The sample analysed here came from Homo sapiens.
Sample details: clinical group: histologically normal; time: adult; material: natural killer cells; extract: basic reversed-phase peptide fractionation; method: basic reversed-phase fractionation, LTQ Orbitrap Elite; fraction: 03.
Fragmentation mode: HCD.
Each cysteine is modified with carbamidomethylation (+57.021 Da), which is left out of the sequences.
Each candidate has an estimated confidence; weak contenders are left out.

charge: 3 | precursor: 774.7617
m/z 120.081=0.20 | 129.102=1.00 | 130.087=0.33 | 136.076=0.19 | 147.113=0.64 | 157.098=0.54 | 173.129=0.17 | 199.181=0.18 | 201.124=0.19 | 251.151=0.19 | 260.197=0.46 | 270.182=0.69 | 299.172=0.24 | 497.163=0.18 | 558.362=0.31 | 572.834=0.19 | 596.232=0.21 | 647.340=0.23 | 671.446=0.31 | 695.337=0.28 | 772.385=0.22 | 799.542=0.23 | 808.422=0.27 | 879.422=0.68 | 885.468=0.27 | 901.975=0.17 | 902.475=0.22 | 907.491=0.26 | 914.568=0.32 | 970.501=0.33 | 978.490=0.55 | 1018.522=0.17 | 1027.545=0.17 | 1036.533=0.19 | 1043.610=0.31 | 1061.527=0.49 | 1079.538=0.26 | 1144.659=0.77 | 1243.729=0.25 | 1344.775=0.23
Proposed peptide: (+43.01)-LILHDDEVTVTEDKINALIK (0.90)
PTMs: carbamylation on the N-terminus; Elemental formula: C102H172N26O35; Theoretical neutral mass: 2321.2478 Da; Error: +6.6 ppm; Bonds covered: 15 of 19; Protein match: Large ribosomal subunit protein P1 (RPLP1, P05386); Location: 14-33; Taxon: Homo sapiens; Neutral mass: 2321.263 Da; Order taken from the database: D5-E7, N16-L18
Peak annotations: a1 (129.102), y1-17 (130.087), y1 (147.113), b1 (157.098), int. VT-28 (173.129), int. VT (201.124), int. LH (251.151), y2 (260.197), b2 (270.182), int. INA (299.172), int. HDDE (497.163), y5 (558.362), y10^2 (572.834), y17^3 (647.340), y6 (671.446), y7 (799.542), b7 (879.422), y16^2 (901.975), y16^2 isotope (902.475), y8 (914.568), y17^2 (970.501), b8 (978.490), y9 (1043.610), b9-18 (1061.527), b9 (1079.538), y10 (1144.659), y11 (1243.729), y12 (1344.775)
Likely co-fragmented peptide: SVAHLFIDETSSEVLDELYR [z=3] - y5 (695.337), y6 (808.422), y7 (907.491), y8 (1036.533)